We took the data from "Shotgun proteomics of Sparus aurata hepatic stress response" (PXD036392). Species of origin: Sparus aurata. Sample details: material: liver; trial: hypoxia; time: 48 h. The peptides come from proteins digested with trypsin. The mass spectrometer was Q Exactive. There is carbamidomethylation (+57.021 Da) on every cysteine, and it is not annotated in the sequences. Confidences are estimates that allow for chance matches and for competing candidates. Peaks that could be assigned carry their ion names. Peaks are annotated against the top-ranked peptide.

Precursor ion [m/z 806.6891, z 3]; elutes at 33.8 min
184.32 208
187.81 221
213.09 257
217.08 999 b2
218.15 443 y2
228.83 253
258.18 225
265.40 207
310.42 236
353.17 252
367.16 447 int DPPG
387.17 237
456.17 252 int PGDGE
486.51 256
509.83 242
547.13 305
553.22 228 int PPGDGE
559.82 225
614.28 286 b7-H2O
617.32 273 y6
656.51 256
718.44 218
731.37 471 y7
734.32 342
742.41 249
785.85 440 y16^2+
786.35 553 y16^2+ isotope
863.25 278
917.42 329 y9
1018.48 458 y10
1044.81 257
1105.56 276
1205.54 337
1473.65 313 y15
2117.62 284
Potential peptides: {"SEVTSGATDPPGDGETGENAEQAAK": "probable, 90%"}
Modifications: none
Calculated mass: 2417.0466 Da
Precursor mass error: -0.5 ppm
Bonds covered: 8 of 24
Protein match: Sorting nexin-1 (SNX1, A0A671VPE9)
Protein's organism: Sparus aurata
Observed mass: 2417.045 Da
Order not shown by the fragments: S1-E2, V3-D9, P11-E15, G17-E18, A20-A23, A24-K25